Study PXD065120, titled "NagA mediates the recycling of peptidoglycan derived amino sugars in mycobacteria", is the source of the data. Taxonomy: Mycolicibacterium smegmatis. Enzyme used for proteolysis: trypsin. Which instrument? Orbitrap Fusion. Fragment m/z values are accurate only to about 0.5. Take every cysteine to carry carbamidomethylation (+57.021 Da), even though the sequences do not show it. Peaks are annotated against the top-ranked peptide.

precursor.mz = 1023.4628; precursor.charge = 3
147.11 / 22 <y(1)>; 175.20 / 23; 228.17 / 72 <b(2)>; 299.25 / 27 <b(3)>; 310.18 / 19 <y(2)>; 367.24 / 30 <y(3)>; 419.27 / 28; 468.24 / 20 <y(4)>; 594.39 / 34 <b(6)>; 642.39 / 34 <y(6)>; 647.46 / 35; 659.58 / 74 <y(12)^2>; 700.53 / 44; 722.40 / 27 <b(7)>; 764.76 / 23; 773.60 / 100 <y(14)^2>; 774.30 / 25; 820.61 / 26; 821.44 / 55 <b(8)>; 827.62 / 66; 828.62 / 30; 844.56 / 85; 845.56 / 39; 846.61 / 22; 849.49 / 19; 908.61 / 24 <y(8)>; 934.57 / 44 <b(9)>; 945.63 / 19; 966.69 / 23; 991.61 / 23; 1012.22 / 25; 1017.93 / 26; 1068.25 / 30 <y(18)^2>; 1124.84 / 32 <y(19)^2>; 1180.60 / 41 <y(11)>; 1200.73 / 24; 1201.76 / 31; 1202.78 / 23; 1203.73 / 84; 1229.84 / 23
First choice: VQATGHQVIWQCDPMHGNTHESSTGYK
Confidence in the match: secure, 99%
Close rivals: nothing close
PTMs: only the fixed ones | Molecular formula: C130H194N40O43S2 | Mass error: +0.0 ppm | Explained intensity: 47% | Bond coverage: 15 of 26 | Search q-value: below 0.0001 | Source protein: Phospho-2-dehydro-3-deoxyheptonate aldolase AroG (aroG, A0R033) | Species: Mycolicibacterium smegmatis | Residues whose order the peaks leave open: V1-Q2, T4-H6, W10-D13, P14-M15, G17-T19, H20-E21